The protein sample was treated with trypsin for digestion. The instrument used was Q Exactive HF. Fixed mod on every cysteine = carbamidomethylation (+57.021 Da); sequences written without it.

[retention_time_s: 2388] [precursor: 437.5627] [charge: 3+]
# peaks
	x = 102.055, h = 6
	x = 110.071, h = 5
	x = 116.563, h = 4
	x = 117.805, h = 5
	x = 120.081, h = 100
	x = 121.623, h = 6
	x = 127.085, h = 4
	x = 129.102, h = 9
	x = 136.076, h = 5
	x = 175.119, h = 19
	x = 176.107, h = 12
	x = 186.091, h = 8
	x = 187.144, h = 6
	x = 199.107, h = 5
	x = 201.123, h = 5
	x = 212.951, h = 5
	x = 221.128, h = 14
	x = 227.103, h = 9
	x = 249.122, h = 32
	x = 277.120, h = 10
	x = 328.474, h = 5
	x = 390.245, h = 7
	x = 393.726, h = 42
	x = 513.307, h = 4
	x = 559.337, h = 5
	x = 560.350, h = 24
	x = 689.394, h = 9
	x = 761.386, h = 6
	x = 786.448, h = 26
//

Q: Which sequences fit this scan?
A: FEFTPEGISKR
Certainty: 99%

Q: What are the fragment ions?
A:
175.119 y1
390.245 y3
560.350 y5
689.394 y6
786.448 y7
393.726 y7++
277.120 b2
249.122 a2
199.107 internal TP
201.123 internal IS
227.103 internal PE
102.055 immonium E
120.081 immonium F

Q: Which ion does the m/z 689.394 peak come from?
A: m/z 689.394 is due to y6, that is, the last 6 residues (EGISKR), charge 1+.

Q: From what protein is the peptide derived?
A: Transketolase (ASPBRDRAFT_194499, A0A1L9UPI5), residues 649 to 659.

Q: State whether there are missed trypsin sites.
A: 1 left uncut: after K10.

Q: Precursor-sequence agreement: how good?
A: The theoretical m/z is 437.5628, which gives an error of -0.3 ppm.